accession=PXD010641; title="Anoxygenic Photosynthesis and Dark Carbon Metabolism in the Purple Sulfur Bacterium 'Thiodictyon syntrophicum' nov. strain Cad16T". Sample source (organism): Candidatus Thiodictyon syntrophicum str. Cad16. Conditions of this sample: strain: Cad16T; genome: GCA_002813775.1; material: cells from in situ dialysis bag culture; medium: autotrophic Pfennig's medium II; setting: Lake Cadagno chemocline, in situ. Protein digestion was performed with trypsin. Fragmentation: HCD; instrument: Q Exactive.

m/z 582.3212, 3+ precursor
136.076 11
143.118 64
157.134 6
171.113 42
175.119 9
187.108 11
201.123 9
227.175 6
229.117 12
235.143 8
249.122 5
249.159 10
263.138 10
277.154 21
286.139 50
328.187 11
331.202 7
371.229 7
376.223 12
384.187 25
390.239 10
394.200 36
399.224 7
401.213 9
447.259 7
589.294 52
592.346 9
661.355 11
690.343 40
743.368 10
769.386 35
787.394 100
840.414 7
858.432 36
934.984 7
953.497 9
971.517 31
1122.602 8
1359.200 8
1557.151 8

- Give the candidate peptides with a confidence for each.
  GLDLVYLLAPTSTPER (0.99)

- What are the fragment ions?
  136.08: imm Y | 143.12: a2 | 171.11: b2 | 175.12: y1 | 201.12: internal LD-CO | 227.18: internal LL | 229.12: internal LD | 235.14: internal VY-CO | 249.16: internal YL-CO | 263.14: internal VY | 277.15: internal YL | 286.14: b3 | 328.19: internal DLV | 371.23: a4 | 376.22: internal LVY | 384.19: y3-NH3 | 390.24: internal YLL | 394.20: y7²⁺ | 399.22: b4 | 401.21: y3 | 589.29: y5 | 661.36: b6 | 690.34: y6 | 769.39: y7-H2O | 787.39: y7 | 840.41: y8-H2O | 858.43: y8 | 953.50: y9-H2O | 971.52: y9

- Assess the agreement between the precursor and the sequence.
  Computed m/z 582.3208, giving +0.6 ppm error.

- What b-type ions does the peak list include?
  b2, b3, b4 and b6.

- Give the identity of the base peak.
  What appears at m/z 787.394 is y7, namely the last 7 residues (PTSTPER), charge 1+.

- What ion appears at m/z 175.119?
  The m/z 175.119 peak is y1, meaning the last residue (R), charge 1+.